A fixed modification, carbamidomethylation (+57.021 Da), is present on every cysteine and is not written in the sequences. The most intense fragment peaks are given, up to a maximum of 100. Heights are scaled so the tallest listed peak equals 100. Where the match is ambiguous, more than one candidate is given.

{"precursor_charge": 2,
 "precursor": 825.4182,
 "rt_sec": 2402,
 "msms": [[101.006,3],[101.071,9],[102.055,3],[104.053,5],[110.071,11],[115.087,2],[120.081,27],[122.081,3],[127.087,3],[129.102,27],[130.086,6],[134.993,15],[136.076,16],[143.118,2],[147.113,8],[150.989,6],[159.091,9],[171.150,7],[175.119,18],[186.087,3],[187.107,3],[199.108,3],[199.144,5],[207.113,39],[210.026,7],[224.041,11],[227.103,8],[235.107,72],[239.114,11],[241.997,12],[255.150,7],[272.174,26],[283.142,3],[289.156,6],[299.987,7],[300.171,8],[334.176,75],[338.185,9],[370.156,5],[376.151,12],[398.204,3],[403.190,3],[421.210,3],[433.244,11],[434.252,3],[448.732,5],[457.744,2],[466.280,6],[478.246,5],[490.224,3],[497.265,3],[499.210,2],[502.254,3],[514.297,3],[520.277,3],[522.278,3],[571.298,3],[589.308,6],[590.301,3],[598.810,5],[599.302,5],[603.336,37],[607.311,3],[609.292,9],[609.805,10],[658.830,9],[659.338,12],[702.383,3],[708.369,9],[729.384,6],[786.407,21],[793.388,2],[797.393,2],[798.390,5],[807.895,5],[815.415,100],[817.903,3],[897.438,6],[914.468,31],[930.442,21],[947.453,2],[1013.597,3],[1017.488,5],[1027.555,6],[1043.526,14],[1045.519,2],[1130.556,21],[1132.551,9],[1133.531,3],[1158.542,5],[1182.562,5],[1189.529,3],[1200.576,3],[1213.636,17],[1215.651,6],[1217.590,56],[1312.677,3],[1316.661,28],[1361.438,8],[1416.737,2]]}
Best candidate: SFVVSSLDPDHKYR - firm
Elemental formula: C74H112N20O23
Error: +0.6 ppm
Share of listed intensity explained: 61%
Protein match: Tenascin-X (TNXB, P22105)
Position in protein: 1211-1224
Species: Homo sapiens
Residues the ladder does not order: S1-F2, P9-D10
Fragment matches:
* 175.119 = y1
* 338.185 = y2
* 466.280 = y3
* 603.336 = y4
* 815.415 = y6
* 930.442 = y7
* 1043.526 = y8
* 1130.556 = y9
* 1217.590 = y10
* 609.292 = y10^2
* 1316.661 = y11
* 658.830 = y11^2
* 708.369 = y12^2
* 235.107 = b2
* 334.176 = b3
* 433.244 = b4
* 520.277 = b5
* 607.311 = b6
* 798.390 = y6-NH3
* 1200.576 = y10-NH3
* 702.383 = b7-H2O
* 914.468 = b9-H2O
* 207.113 = a2
* 171.150 = int(VV-CO)
* 187.107 = int(VS)
* 199.144 = int(VV)
* 110.071 = H immonium
* 120.081 = F immonium
* 136.076 = Y immonium
* 659.338 = y11^2 iso1

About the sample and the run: The sample is from Homo sapiens. Conditions of this sample: run type: fraction series; material: ureter tissue; clinical group: healthy; extract: whole tissue protein extract, OFFGel isoelectric focusing prefractionation, tryptic digest; method: Q Exactive, 120 min reversed-phase gradient, DDA; fraction: OFFGel fraction 4. Digestion: trypsin. Fragmentation = HCD.